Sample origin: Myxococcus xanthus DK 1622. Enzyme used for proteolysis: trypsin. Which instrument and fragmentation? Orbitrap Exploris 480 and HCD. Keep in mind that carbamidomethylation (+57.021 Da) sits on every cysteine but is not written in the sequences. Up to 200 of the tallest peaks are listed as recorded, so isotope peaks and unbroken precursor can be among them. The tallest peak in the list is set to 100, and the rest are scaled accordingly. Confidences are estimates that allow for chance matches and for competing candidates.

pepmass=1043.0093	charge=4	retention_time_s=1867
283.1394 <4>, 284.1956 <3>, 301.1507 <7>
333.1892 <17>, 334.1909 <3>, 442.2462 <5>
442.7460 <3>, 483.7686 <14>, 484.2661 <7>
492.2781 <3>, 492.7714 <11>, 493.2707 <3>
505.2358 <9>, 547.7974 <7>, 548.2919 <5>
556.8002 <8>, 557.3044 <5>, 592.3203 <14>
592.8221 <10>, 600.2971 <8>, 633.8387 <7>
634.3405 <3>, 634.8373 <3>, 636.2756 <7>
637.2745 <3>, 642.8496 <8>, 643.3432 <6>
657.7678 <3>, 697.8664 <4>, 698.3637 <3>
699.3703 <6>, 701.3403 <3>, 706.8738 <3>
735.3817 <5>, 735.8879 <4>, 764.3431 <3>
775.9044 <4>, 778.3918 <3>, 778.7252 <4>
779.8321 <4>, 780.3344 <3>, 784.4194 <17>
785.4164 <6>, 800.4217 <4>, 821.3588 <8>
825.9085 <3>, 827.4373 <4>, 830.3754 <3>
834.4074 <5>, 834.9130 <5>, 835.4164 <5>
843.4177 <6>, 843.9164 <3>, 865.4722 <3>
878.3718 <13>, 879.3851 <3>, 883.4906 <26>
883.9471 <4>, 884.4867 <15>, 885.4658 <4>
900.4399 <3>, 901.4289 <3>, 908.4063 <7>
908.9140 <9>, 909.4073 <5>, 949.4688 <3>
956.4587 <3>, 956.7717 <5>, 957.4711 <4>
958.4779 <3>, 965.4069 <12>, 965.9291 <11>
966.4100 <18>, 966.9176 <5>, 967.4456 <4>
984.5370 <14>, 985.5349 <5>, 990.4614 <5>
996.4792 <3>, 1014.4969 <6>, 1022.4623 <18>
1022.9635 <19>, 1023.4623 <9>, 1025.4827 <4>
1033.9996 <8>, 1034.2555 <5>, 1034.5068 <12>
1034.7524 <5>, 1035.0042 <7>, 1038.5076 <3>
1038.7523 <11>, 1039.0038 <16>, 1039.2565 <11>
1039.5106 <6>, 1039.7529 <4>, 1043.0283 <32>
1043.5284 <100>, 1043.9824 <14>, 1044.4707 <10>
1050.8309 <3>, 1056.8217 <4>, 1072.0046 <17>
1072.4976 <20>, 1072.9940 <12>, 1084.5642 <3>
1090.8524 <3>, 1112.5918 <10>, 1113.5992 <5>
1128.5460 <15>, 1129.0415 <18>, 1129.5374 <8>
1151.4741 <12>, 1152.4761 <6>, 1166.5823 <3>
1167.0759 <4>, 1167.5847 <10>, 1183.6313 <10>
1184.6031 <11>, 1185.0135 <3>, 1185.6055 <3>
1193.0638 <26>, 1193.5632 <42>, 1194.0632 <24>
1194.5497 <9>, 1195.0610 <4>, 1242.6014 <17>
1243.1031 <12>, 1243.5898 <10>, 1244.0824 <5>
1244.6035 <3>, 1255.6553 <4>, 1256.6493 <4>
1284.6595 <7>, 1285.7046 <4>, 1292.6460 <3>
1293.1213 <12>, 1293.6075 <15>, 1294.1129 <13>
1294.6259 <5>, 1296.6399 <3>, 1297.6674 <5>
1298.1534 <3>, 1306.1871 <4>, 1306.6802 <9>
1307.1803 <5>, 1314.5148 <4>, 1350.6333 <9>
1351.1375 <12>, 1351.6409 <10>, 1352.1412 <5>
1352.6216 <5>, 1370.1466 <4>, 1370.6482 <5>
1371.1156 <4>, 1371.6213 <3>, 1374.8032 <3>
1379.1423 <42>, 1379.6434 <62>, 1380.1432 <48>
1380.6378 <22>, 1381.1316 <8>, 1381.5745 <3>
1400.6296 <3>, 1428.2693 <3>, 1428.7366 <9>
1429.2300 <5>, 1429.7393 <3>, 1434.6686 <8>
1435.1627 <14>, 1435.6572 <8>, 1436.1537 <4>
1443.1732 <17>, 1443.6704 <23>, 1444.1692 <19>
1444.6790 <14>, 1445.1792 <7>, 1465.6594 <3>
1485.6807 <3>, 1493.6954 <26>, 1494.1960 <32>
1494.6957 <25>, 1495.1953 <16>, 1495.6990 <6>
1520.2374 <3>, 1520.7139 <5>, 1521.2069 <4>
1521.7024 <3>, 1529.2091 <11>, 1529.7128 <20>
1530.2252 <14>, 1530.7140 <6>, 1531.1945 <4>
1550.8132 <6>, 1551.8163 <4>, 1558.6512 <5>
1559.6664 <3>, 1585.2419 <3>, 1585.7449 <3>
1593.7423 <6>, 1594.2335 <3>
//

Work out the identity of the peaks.
333.1892 = y(3); 505.2358 = y(5); 636.2756 = y(6); 764.3431 = y(7); 821.3588 = y(8); 878.3718 = y(9); 965.4069 = y(10); 1151.4741 = y(12); 1314.5148 = y(13); 657.7678 = y(13)²⁺; 1558.6512 = y(15); 779.8321 = y(15)²⁺; 908.4063 = y(17)²⁺; 965.9291 = y(18)²⁺; 1022.4623 = y(19)²⁺; 1072.0046 = y(20)²⁺; 1128.5460 = y(21)²⁺; 1193.0638 = y(22)²⁺; 1242.6014 = y(23)²⁺; 1293.1213 = y(24)²⁺; 1350.6333 = y(25)²⁺; 1379.1423 = y(26)²⁺; 1443.1732 = y(27)²⁺; 1493.6954 = y(28)²⁺; 1529.2091 = y(29)²⁺; 284.1956 = b(3); 784.4194 = b(8); 883.4906 = b(9); 442.2462 = b(9)²⁺; 984.5370 = b(10); 492.7714 = b(10)²⁺; 1112.5918 = b(11); 556.8002 = b(11)²⁺; 1183.6313 = b(12); 592.3203 = b(12)²⁺; 1284.6595 = b(13); 642.8496 = b(13)²⁺; 706.8738 = b(14)²⁺; 735.3817 = b(15)²⁺; 843.4177 = b(17)²⁺; 957.4711 = b(19)²⁺; 1255.6553 = b(24)²⁺; 1306.1871 = b(25)²⁺; 1370.1466 = y(26)-H2O²⁺; 1434.6686 = y(27)-NH3²⁺; 1520.7139 = y(29)-NH3²⁺; 865.4722 = b(9)-H2O; 483.7686 = b(10)-H2O²⁺; 547.7974 = b(11)-H2O²⁺; 548.2919 = b(11)-NH3²⁺; 633.8387 = b(13)-H2O²⁺; 697.8664 = b(14)-H2O²⁺; 834.4074 = b(17)-H2O²⁺; 883.9471 = b(18)-H2O²⁺; 1297.6674 = b(25)-NH3²⁺; 1038.5076 = p-H2O⁴⁺; 1038.7523 = p-NH3⁴⁺; 301.1507 = KDG internal; 334.1909 = y(3) M+1; 442.7460 = b(9)²⁺ M+1; 484.2661 = b(10)-H2O²⁺ M+1; 493.2707 = b(10)²⁺ M+1; 557.3044 = b(11)²⁺ M+1; 592.8221 = b(12)²⁺ M+1; 634.3405 = b(13)-H2O²⁺ M+1; 634.8373 = b(13)-H2O²⁺ M+2; 637.2745 = y(6) M+1; 698.3637 = b(14)-H2O²⁺ M+1; 735.8879 = b(15)²⁺ M+1; 780.3344 = y(15)²⁺ M+1; 785.4164 = b(8) M+1; 834.9130 = b(17)-H2O²⁺ M+1; 835.4164 = b(17)-H2O²⁺ M+2; 843.9164 = b(17)²⁺ M+1; 884.4867 = b(9) M+1; 908.9140 = y(17)²⁺ M+1; 985.5349 = b(10) M+1; 1022.9635 = y(19)²⁺ M+1; 1023.4623 = y(19)²⁺ M+2; 1039.0038 = p-NH3⁴⁺ M+1; 1039.2565 = p-NH3⁴⁺ M+2; 1039.5106 = p-NH3⁴⁺ M+3; 1072.4976 = y(20)²⁺ M+1; 1072.9940 = y(20)²⁺ M+2; 1113.5992 = b(11) M+1; 1129.0415 = y(21)²⁺ M+1; 1129.5374 = y(21)²⁺ M+2; 1152.4761 = y(12) M+1; 1193.5632 = y(22)²⁺ M+1; 1194.0632 = y(22)²⁺ M+2; 1243.1031 = y(23)²⁺ M+1; 1306.6802 = b(25)²⁺ M+1; 1307.1803 = b(25)²⁺ M+2; 1351.1375 = y(25)²⁺ M+1; 1351.6409 = y(25)²⁺ M+2; 1352.1412 = y(25)²⁺ M+3; 1370.6482 = y(26)-H2O²⁺ M+1; 1379.6434 = y(26)²⁺ M+1; 1380.1432 = y(26)²⁺ M+2; 1380.6378 = y(26)²⁺ M+3; 1435.1627 = y(27)-NH3²⁺ M+1; 1435.6572 = y(27)-NH3²⁺ M+2; 1436.1537 = y(27)-NH3²⁺ M+3; 1443.6704 = y(27)²⁺ M+1; 1444.1692 = y(27)²⁺ M+2; 1444.6790 = y(27)²⁺ M+3; 1494.1960 = y(28)²⁺ M+1; 1494.6957 = y(28)²⁺ M+2; 1495.1953 = y(28)²⁺ M+3; 1521.2069 = y(29)-NH3²⁺ M+1; 1521.7024 = y(29)-NH3²⁺ M+2; 1529.7128 = y(29)²⁺ M+1; 1530.2252 = y(29)²⁺ M+2; 1530.7140 = y(29)²⁺ M+3; 1559.6664 = y(15) M+1

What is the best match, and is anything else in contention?
AIVKDGAEVTQATQGDTVELVLDRTPFYGESGGQMGDTGR (99%)

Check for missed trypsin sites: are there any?
The missed-cleavage count is 2, with no cut after K4 and R24.

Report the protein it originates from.
Alanine--tRNA ligase (alaS, Q1D084), residues 489 to 528.